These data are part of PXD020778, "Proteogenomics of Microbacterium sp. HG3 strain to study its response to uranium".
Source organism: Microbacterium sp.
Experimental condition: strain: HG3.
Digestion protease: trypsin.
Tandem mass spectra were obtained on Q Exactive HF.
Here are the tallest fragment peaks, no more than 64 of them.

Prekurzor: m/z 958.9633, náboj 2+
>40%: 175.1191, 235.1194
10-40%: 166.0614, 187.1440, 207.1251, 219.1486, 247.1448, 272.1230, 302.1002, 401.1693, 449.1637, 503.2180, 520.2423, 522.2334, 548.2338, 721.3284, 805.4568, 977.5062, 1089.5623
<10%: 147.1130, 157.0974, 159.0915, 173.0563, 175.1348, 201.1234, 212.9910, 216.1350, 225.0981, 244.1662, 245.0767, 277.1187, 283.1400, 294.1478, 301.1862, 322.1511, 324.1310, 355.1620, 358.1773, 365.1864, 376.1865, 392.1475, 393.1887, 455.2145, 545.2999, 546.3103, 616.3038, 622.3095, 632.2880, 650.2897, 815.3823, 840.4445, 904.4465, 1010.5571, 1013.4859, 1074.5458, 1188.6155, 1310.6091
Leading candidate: VFGWDTHGLPAELEAM[Oxidation]K
Posterior probability: 0.90
PTMs: oxidation on M16; Molecular formula: C87H129N21O26S; Theoretical neutral mass: 1915.9138 Da; Intensity explained: 14%; Backbone bonds with an ion: 7 of 16; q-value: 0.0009; Measured neutral mass: 1915.912 Da; Order not shown by the fragments: V1-F2, G3-H7, G8-L9, P10-E12, L13-E14
Peak identities:
* 147.1130 = y1+
* 294.1478 = y2+
* 365.1864 = y3+
* 904.4465 = y8+
* 1074.5458 = y10+
* 247.1448 = b2+
* 1013.4859 = b9+
* 1310.6091 = b12+
* 277.1187 = y2-NH3+
* 301.1862 = y3-CH4SO+
* 840.4445 = y8-CH4SO+
* 1010.5571 = y10-CH4SO+
* 219.1486 = a2+
* 159.0915 = imm(W)